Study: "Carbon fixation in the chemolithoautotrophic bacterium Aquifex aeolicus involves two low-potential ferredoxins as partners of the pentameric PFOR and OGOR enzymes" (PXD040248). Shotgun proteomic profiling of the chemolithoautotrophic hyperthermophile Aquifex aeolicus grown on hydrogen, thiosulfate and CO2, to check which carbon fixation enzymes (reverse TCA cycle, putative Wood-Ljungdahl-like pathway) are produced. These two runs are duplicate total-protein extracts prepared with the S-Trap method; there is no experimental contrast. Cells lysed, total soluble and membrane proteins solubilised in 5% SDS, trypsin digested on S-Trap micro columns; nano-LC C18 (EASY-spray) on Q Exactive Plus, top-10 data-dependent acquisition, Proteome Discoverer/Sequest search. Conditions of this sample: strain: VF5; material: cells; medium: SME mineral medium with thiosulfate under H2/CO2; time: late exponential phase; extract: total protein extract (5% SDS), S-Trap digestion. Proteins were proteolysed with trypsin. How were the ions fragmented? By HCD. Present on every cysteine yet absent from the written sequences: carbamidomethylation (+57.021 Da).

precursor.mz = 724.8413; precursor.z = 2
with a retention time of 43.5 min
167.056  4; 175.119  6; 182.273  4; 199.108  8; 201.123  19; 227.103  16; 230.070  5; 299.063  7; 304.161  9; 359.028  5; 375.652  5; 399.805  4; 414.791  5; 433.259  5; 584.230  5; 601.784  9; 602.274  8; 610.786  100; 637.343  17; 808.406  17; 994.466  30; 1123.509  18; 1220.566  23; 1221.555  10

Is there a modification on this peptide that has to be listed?
No modification to report.

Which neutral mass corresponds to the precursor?
Take the m/z, subtract 1.00728, multiply what remains by 2, and you get 1447.668 Da.

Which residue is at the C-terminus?
Arginine, symbol R.

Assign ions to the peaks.
610.786 [y11(2+)], 994.466 [y9], 1220.566 [y11], 201.123 [a2], 1123.509 [y10], 808.406 [y7], 637.343 [y5], 227.103 [internal PE], 601.784 [y11-18(2+)], 304.161 [y2], 199.108 [internal PE-28], 602.274 [y11-17(2+)], 175.119 [y1], 584.230 [internal PEGEGN]

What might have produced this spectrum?
DLPEGEGNPHVER (0.99)